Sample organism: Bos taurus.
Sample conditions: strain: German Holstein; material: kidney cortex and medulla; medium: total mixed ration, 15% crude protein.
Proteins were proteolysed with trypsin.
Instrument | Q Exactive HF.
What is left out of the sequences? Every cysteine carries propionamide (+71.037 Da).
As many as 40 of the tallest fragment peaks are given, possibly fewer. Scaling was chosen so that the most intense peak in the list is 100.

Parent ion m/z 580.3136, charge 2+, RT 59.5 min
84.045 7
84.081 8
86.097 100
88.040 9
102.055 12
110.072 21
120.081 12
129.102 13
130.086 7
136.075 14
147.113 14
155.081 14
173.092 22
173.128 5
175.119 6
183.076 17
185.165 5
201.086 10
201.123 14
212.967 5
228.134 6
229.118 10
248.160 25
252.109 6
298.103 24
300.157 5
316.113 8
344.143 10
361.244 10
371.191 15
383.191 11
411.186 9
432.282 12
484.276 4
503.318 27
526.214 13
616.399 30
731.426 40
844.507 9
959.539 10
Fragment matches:
ion	m/z
y1	147.113
y2	248.160
y3	361.244
y4	432.282
y5	503.318
y6	616.399
y7	731.426
y8	844.507
y9	959.539
b2	201.086
b3	316.113
y1-H2O	129.102
y1-NH3	130.086
b2-H2O	183.076
b3-H2O	298.103
b4-H2O	411.186
b5-H2O	526.214
a1	102.055
a2	173.092
int DL-CO	201.123
int DL	229.118
int ADL	300.157
int DLD	344.143
int DIAA	371.191
immonium E-H2O	84.045
immonium K-NH3	84.081
immonium L/I	86.097
immonium D	88.040
Leading candidate: EADLDIAAITK 99%
Modified residues: none
Molecular formula: C50H86N12O19
Calculated monoisotopic mass: 1158.6132 Da
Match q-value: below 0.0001
Species: Bos taurus
Precursor neutral mass: 1158.613 Da
Order not fixed by the main ion series: E1-A2